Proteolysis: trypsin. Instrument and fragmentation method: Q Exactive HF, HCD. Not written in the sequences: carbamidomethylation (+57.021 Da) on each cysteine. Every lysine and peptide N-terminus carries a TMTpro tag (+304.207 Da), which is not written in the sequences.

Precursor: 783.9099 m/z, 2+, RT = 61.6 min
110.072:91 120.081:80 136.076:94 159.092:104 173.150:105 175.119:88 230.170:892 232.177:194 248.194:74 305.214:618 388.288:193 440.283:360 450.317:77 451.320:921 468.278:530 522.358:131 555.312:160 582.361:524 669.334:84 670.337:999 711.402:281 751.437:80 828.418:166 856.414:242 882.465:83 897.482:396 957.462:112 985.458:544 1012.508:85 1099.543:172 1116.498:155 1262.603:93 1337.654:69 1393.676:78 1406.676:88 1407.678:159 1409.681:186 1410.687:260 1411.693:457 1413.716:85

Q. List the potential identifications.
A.
1. YSDWEMK (99%)

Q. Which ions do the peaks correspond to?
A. 136.076: immonium Y, 159.092: immonium W, 305.214: tag ion, 440.283: a1, 451.320: y1, 468.278: b1, 555.312: b2, 582.361: y2, 670.337: b3, 711.402: y3, 828.418: a4, 856.414: b4, 897.482: y4, 957.462: a5, 985.458: b5, 1012.508: y5, 1099.543: y6, 1116.498: b6

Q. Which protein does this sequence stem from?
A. Proline--tRNA ligase, cytoplasmic (At3g62120, Q9M1R2), residues 382 to 388; it is shared, with other genes numbering 3.

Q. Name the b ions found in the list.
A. b1, b2, b3, b4, b5 and b6.

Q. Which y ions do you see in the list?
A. y1, y2, y3, y4, y5 and y6.

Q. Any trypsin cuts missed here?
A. Zero missed sites.